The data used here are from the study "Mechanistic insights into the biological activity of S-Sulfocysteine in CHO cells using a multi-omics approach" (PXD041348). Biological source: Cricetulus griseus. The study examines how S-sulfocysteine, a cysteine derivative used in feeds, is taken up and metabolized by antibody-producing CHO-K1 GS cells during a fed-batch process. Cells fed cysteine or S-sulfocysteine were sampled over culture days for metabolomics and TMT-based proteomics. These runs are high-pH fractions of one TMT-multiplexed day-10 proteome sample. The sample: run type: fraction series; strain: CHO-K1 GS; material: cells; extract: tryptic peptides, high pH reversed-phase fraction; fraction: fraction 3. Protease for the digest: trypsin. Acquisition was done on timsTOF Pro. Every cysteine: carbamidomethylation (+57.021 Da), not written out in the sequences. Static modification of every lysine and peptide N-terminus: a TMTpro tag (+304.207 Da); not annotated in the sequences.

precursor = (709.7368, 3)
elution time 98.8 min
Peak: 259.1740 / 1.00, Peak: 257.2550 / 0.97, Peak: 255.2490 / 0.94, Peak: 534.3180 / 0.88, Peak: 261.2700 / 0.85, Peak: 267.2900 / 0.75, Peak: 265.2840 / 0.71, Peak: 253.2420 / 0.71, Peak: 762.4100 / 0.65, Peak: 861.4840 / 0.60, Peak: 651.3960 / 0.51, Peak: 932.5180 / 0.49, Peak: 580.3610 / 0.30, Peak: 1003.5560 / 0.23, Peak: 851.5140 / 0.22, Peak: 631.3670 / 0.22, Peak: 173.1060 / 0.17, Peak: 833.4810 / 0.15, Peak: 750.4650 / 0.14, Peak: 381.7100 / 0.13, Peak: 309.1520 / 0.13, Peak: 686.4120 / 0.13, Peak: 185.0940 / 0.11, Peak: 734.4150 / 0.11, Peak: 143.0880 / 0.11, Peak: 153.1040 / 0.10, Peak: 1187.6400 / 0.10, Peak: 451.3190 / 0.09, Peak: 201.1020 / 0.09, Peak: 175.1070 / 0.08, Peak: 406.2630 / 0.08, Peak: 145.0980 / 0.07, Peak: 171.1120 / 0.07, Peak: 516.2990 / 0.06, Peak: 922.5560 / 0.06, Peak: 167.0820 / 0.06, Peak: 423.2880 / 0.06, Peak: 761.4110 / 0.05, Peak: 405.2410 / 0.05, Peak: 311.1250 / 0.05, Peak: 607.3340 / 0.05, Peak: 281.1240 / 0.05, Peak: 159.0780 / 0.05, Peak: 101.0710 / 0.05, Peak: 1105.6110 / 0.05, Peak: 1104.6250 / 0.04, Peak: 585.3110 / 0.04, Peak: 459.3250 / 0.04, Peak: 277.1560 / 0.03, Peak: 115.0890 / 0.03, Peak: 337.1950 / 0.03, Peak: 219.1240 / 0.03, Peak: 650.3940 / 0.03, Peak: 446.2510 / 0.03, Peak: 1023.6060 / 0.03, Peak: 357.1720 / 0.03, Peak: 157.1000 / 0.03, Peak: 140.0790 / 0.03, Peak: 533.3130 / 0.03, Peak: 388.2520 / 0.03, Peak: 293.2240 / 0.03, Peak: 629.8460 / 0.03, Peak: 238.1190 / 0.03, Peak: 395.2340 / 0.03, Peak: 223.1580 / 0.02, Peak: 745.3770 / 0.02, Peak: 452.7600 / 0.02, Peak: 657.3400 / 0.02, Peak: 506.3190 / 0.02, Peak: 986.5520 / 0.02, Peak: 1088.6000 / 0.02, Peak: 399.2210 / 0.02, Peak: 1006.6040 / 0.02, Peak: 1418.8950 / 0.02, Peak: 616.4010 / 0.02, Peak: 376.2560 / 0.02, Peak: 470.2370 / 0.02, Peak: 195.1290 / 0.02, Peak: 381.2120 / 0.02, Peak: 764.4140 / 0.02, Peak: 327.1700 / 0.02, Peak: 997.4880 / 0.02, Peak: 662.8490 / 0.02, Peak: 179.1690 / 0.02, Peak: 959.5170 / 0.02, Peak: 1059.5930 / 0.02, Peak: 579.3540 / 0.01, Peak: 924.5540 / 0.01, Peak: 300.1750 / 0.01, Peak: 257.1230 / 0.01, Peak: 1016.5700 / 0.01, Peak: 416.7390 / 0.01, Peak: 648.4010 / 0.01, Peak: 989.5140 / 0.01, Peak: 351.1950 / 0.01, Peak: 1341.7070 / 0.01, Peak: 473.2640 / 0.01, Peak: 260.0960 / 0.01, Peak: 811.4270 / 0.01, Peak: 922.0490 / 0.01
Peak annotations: 451.3190 [y(1)+], 580.3610 [y(2)+], 651.3960 [y(3)+], 750.4650 [y(4)+], 851.5140 [y(5)+], 922.5560 [y(6)+], 1023.6060 [y(7)+], 406.2630 [b(1)+], 534.3180 [b(2)+], 631.3670 [b(3)+], 762.4100 [b(4)+], 861.4840 [b(5)+], 932.5180 [b(6)+], 1003.5560 [b(7)+], 745.3770 [b(4)-NH3+], 1187.6400 [b(9)-H2O+], 506.3190 [a(2)+], 734.4150 [a(4)+], 833.4810 [a(5)+], 101.0710 [imm(Q)]
Likeliest peptide: TQPMVAATTATVAEK, very strong, 99%
Elemental formula: C80[13C]14H161N19[15N]4O29S | Calculated monoisotopic mass: 2126.1902 Da | Error: -0.8 ppm | Share of listed intensity explained: 36%